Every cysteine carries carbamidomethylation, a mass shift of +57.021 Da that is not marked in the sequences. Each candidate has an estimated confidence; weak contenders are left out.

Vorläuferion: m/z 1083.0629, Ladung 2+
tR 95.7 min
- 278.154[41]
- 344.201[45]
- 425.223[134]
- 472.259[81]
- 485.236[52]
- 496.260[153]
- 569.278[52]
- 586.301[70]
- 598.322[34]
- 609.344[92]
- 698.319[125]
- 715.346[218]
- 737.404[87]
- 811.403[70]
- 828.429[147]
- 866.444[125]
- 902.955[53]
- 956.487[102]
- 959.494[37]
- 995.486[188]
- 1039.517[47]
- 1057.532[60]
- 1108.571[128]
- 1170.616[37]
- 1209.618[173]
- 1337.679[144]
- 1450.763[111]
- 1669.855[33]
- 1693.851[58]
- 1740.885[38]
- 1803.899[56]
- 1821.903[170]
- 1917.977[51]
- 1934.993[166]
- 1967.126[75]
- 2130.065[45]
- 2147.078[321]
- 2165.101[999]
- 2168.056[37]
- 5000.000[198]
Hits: {"VMIQNELQTLEEQLAFMK": "almost certain"}
Mods: none
Chemical formula: C95H157N23O30S2
Theoretical neutral mass: 2164.0908 Da
Explained intensity: 84%
Bond coverage: 15 of 17
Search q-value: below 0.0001
Measured neutral mass: 2164.111 Da
Residues whose order the peaks leave open: V1-M2, M17-K18
Ion assignments:
- 278.154: y2
- 344.201: b3
- 425.223: y3
- 472.259: b4
- 485.236: int(IQNE)
- 496.260: y4
- 569.278: b5-NH3
- 586.301: b5
- 609.344: y5
- 698.319: b6-NH3
- 715.346: b6
- 737.404: y6
- 811.403: b7-NH3
- 828.429: b7
- 866.444: y7
- 956.487: b8
- 959.494: y16-NH3 2+
- 995.486: y8
- 1039.517: b9-H2O
- 1057.532: b9
- 1108.571: y9
- 1170.616: b10
- 1209.618: y10
- 1337.679: y11
- 1450.763: y12
- 1669.855: b14
- 1693.851: y14
- 1740.885: b15
- 1803.899: y15-H2O
- 1821.903: y15
- 1917.977: y16-NH3
- 1934.993: y16
- 2165.101: prec

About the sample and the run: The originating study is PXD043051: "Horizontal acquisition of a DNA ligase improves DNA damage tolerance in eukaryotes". Biological source: Adineta vaga. The protease here was trypsin. Spectrometer: timsTOF Pro.